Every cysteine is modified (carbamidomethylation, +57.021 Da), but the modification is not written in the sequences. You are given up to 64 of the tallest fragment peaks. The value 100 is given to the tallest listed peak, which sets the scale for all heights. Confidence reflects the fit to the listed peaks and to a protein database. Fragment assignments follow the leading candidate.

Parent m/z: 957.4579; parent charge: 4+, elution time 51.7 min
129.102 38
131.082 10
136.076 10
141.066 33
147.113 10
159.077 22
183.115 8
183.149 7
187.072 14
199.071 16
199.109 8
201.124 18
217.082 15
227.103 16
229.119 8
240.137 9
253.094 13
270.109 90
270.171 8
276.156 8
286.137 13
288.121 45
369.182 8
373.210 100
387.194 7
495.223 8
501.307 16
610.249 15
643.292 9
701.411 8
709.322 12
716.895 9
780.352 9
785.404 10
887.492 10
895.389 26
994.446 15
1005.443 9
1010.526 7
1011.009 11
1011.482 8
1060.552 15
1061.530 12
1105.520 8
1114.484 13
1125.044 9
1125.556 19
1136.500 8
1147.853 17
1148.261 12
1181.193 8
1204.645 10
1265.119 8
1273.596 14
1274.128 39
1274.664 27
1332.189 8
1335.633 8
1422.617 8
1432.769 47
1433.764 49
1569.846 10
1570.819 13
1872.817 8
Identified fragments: 147.113 y1, 276.156 y2, 373.210 y3, 501.307 y4, 701.411 y6, 887.492 y7, 1432.769 y12, 716.895 y12++, 1569.846 y13, 785.404 y13++, 1010.526 y17++, 1125.044 y20++, 159.077 b2, 288.121 b3, 387.194 b4, 129.102 y1-H2O, 1265.119 y23-NH3++, 141.066 b2-H2O, 270.109 b3-H2O, 369.182 b4-H2O, 1011.482 b10-H2O, 895.389 b18-H2O++, 131.082 a2, 183.115 SL-H2O internal, 187.072 GE internal, 199.071 SE-H2O internal, 199.109 PE-CO internal, 201.124 SL internal, 217.082 SE internal, 227.103 PE internal, 229.119 EV internal, 253.094 HD internal, 495.223 DLEH internal, 136.076 immonium Y, 1433.764 y12 iso1
Rank 1: ASEVGEVDLEHDPSLGGDYMGVHPMGLFWSLKPEK (confidence 0.90)
Mods: none | Chemical formula: C171H256N42O54S2 | Calculated mass: 3825.8018 Da | Precursor mass error: +0.2 ppm | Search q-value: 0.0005 | Protein match: Bile acid-CoA:amino acid N-acyltransferase (Baat, Q91X34) | Location: 52-86 | Protein's organism: Mus musculus | Residues the ladder does not order: A1-S2, G5-L15, G16-D18, Y19-V22, P24-F28, S30-L31

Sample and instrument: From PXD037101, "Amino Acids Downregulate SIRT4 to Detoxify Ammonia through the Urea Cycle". The biological material was derived from Mus musculus. Conditions of this sample: material: liver; extract: carbamyl-lysine peptide immunoenrichment. The protein sample was treated with trypsin for digestion. The instrument was Orbitrap Fusion Lumos, and the fragmentation method was HCD.